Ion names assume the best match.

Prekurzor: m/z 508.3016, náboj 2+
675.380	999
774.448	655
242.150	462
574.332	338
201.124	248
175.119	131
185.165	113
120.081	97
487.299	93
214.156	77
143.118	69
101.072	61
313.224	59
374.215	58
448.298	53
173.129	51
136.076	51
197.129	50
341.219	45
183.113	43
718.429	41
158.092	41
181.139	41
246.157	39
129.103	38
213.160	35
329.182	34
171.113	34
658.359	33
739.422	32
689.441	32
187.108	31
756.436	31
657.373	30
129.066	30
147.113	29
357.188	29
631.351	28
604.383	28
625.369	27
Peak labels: 675.380 -> y(6); 774.448 -> y(7); 242.150 -> b(3); 574.332 -> y(5); 201.124 -> internal VT; 175.119 -> y(1); 185.165 -> internal IV-CO; 487.299 -> y(4); 214.156 -> a(3); 143.118 -> internal GI-CO; 101.072 -> a(2); 313.224 -> a(4); 374.215 -> y(3); 173.129 -> internal VT-CO; 341.219 -> b(4); 183.113 -> internal VT-H2O; 158.092 -> y(1)-NH3; 246.157 -> y(2); 213.160 -> internal IV; 329.182 -> internal SLQ; 171.113 -> internal GI; 658.359 -> y(6)-NH3; 756.436 -> y(7)-H2O; 657.373 -> y(6)-H2O; 129.066 -> b(2); 357.188 -> y(3)-NH3
Interpretation: AGIVTSLQAR (prob. 0.99)
Mods: none
Explained intensity: 87%
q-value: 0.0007
Protein match: DNA replication licensing factor MCM2 (MCM2, P49736)
Species: Homo sapiens
Observed mass: 1014.589 Da
Order taken from the database: A1-G2

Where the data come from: The sample was sourced from Homo sapiens. Experimental condition: strain: MKN-74; material: cells; health: stomach cancer; fraction: fraction 7. Protein cleavage by trypsin. The instrument in this experiment was Q Exactive; ions were fragmented by HCD.